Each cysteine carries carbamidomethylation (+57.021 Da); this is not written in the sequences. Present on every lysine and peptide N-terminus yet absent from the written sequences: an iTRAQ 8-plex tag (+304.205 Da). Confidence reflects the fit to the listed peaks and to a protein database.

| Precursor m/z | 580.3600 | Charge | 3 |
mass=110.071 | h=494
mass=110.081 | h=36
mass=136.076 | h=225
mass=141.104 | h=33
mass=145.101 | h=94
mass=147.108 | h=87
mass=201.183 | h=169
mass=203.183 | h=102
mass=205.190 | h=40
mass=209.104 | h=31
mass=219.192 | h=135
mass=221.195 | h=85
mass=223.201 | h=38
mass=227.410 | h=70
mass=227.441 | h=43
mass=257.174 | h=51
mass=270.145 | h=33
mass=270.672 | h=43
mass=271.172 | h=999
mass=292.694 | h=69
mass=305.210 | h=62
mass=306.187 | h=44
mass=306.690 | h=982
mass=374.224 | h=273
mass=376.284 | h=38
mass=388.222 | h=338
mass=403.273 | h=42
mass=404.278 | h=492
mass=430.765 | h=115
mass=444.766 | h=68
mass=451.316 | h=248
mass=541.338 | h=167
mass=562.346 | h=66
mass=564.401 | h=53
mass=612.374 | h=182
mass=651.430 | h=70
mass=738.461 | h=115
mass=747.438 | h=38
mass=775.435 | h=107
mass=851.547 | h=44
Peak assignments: 451.316: y1 | 564.401: y2 | 651.430: y3 | 738.461: y4 | 851.547: y5 | 404.278: b1 | 541.338: b2 | 271.172: b2^2+ | 612.374: b3 | 306.690: b3^2+ | 775.435: b4 | 388.222: b4^2+ | 444.766: b5^2+ | 376.284: a1 | 747.438: a4 | 209.104: int(HA) | 110.071: imm. H | 136.076: imm. Y | 305.210: whole tag
Assignment: VHAYIISSLK
Match probability: 99%
Other candidates: none close
Chemical formula: C67[13C]14H135N19[15N]2O20
Calculated monoisotopic mass: 1738.0603 Da
Matched intensity: 74%
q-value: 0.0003
Order taken from the database: none

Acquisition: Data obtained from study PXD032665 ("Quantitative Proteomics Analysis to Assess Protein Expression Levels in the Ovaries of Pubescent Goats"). The sample comes from Capra hircus. Protease: trypsin. The mass spectrometer was Q Exactive HF.